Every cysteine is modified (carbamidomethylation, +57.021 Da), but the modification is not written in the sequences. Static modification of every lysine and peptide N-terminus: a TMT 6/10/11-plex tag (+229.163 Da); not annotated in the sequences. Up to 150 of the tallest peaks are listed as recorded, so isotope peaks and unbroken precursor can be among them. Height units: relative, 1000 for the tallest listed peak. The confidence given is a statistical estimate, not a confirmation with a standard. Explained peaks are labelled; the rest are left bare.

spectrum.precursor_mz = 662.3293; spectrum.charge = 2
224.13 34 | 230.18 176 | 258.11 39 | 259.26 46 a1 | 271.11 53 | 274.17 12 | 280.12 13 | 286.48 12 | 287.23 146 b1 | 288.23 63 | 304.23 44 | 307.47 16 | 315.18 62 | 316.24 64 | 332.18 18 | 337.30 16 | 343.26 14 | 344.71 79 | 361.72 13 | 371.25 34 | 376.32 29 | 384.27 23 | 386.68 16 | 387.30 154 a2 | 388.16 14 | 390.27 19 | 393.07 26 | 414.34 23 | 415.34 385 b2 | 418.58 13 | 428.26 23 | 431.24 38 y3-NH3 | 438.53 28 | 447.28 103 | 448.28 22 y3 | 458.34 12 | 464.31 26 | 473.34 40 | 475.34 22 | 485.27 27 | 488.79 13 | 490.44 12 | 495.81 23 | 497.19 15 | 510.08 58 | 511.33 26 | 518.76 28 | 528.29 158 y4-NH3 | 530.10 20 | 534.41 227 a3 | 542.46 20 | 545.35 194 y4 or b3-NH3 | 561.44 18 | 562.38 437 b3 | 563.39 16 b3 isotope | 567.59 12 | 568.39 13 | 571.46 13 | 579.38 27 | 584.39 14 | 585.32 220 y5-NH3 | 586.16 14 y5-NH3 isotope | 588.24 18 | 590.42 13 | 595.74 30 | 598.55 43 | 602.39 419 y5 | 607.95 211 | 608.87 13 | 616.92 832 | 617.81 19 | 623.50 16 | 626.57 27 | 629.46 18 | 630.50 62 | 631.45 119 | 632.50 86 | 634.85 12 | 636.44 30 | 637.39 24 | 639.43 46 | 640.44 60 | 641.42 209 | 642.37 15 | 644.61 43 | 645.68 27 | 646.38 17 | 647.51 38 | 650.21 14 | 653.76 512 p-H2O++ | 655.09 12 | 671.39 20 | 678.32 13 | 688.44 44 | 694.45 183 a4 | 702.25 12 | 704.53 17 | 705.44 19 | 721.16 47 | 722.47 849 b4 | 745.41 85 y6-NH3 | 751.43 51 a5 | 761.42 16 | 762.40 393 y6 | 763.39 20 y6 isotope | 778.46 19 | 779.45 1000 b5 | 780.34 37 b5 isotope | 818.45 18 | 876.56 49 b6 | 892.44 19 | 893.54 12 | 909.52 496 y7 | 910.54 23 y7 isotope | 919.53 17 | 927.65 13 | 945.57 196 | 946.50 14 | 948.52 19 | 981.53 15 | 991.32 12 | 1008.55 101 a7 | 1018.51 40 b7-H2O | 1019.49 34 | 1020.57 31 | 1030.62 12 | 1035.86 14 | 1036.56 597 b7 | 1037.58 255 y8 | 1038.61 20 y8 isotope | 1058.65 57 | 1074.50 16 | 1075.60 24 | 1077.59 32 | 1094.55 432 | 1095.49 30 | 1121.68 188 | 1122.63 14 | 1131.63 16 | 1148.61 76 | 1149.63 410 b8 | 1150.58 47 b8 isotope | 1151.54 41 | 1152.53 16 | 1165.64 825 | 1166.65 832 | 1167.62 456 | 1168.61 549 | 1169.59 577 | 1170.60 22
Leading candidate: GQFCGPCLR
Assignment confidence: 0.99
Lower-ranked matches: -
Modifications: only the fixed ones
Formula: C53[13C]4H91N16[15N]O15S2
Mass error: +1.1 ppm
Share of listed intensity explained: 48%
Precursor neutral mass: 1322.644 Da

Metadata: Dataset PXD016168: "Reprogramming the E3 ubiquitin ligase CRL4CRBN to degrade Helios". Taxon: Homo sapiens. Conditions of this sample: run type: fraction series; strain: Jurkat; material: cells; health: T-cell acute lymphoblastic leukemia cell line; time: 4 hours; tmt channels: vehicle (DMSO) x3, ALV1 1 µM, ALV2 1 µM; fraction: 21. For digestion, trypsin was used. The mass spectrometer used was Orbitrap Fusion Lumos, with CID as the fragmentation method. Fragments were measured at unit resolution, so match them within 0.5 m/z.